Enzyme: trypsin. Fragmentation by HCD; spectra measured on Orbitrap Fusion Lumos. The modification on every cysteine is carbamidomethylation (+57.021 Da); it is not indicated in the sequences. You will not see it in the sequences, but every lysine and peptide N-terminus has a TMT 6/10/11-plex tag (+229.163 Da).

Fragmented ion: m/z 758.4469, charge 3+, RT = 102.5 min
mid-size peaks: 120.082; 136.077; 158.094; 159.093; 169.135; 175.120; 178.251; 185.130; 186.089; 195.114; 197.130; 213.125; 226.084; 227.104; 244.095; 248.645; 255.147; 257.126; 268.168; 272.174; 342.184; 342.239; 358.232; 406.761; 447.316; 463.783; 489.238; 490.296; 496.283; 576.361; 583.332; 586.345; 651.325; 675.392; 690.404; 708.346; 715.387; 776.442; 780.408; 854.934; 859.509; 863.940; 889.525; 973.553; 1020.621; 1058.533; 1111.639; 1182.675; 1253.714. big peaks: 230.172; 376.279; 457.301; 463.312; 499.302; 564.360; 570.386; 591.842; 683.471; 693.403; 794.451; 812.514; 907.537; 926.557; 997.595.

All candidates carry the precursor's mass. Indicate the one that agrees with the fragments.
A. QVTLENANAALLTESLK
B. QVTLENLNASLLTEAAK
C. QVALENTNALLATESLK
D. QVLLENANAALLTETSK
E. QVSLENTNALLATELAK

D
Matched ions (b and y): 3 for A, 4 for B, 3 for C, 17 for D and 4 for E.

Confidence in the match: 99%
Matched peaks: 683.471 = b4, 570.386 = b3, 812.514 = b5, 230.172 = tag ion, 794.451 = y5, 376.279 = y1, 564.360 = y3, 926.557 = b6, 463.312 = y2, 693.403 = y4, 457.301 = b2, 907.537 = y6, 997.595 = b7, 358.232 = b1, 186.089 = int NA, 158.094 = int NA-CO, 1020.621 = y7, 1253.714 = b10, 226.084 = int EN-H2O, 1111.639 = b8, 1182.675 = b9, 889.525 = y6-H2O, 244.095 = int EN, 257.126 = int ANA, 185.130 = int AL, 675.392 = y4-H2O, 776.442 = y5-H2O